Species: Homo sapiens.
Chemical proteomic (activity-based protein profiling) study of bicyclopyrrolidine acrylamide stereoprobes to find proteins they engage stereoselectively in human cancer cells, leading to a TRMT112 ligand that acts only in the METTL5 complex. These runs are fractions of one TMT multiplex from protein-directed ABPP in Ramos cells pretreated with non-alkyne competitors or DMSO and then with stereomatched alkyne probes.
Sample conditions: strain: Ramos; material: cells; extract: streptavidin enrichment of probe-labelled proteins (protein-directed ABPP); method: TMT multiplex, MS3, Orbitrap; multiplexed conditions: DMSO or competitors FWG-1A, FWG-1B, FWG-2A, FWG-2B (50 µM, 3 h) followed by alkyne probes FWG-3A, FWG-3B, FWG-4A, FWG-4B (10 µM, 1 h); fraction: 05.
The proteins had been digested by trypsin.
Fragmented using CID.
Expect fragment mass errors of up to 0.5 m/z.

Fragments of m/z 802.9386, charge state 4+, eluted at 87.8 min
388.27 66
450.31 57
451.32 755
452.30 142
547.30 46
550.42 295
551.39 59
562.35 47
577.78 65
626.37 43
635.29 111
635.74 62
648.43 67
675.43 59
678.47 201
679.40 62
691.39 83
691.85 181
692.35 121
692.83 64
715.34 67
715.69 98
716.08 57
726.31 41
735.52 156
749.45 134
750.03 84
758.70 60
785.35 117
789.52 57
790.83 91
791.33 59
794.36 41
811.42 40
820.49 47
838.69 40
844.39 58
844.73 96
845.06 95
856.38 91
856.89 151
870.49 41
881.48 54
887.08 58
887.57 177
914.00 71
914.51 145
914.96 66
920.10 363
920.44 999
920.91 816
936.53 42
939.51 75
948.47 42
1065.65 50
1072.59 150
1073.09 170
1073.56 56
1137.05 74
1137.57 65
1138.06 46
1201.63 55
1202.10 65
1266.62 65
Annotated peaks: 451.32 -> y(1), 550.42 -> y(2), 678.47 -> y(3), 936.53 -> y(5), 1065.65 -> y(6), 749.45 -> y(7)^2+, 870.49 -> y(9)^2+, 914.51 -> y(10)^2+, 547.30 -> b(2), 648.43 -> b(3), 811.42 -> b(4), 939.51 -> b(5), 635.29 -> b(8)^2+, 691.85 -> b(9)^2+, 735.52 -> b(10)^2+, 856.89 -> b(12)^2+, 1073.09 -> b(13)^2+, 1201.63 -> b(15)^2+, 789.52 -> y(4)-18, 920.10 -> y(18)-18^3+, 790.83 -> b(11)-18^2+, 452.30 -> y(1) 13C, 551.39 -> y(2) 13C, 679.40 -> y(3) 13C
Peptide call: (+304.21)-ELTYQNTDLSEIK(+304.21)EEEQVK(+304.21)
Certainty: confident, 99%
Also possible: nothing close
Formula: C122[13C]21H233N27[15N]6O48
Theoretical neutral mass: 3207.7332 Da
Mass error: -2.5 ppm
From protein: Leucine-rich repeat flightless-interacting protein 1 (LRRFIP1, Q32MZ4)
Protein positions: 594-612
Organism: Homo sapiens
Observed mass: 3207.725 Da